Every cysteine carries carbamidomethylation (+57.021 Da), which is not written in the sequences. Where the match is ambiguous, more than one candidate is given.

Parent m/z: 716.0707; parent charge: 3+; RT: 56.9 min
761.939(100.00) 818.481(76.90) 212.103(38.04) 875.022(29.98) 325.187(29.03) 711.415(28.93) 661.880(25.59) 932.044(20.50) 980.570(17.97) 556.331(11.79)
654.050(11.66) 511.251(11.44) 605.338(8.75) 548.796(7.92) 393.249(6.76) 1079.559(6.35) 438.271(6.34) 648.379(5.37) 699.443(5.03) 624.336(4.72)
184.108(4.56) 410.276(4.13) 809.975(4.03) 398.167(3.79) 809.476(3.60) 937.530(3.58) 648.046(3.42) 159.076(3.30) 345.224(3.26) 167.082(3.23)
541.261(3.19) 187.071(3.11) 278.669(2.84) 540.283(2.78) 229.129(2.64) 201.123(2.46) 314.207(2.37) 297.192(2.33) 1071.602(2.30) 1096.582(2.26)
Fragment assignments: {"556.331": "y4", "278.669": "y4++", "1096.582": "y9", "548.796": "y9++", "605.338": "y10++ +L", "661.880": "y11++ +I", "711.415": "y12++ +V", "761.939": "y13++ +T", "818.481": "y14++ +L", "875.022": "y15++ +L", "932.044": "y16++ +N", "980.570": "y17++ +P", "654.050": "y17+++", "187.071": "b2 +AD", "398.167": "b4 +PN", "511.251": "b5 +L", "624.336": "b6 +L", "937.530": "b9 +TVI", "1079.559": "y9-NH3", "540.283": "y9-NH3++", "809.476": "y14-H2O++", "809.975": "y14-NH3++", "159.076": "a2", "184.108": "int PN-CO", "201.123": "int TV", "212.103": "int PN", "314.207": "int LTV", "325.187": "int PNL", "438.271": "int PNLL", "541.261": "int PQSLD"}
Hits: {"ADPNLLTVILPQSLDRQPR": "almost certain, 99%"}
PTMs: none; Elemental formula: C94H160N28O29; Monoisotopic mass: 2145.1906 Da; Mass error: -0.2 ppm; Intensity explained: 93%; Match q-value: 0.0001; Protein: Slr1926 protein (slr1926, P74478); Residues: 133-151; Species: Synechocystis sp.

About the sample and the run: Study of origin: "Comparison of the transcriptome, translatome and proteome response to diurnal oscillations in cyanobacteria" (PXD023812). Sample from Synechocystis sp. PCC 6803 substr. GT-I. Protease used: trypsin. Mass spectrometer: Q Exactive HF. Fragmentation method: HCD.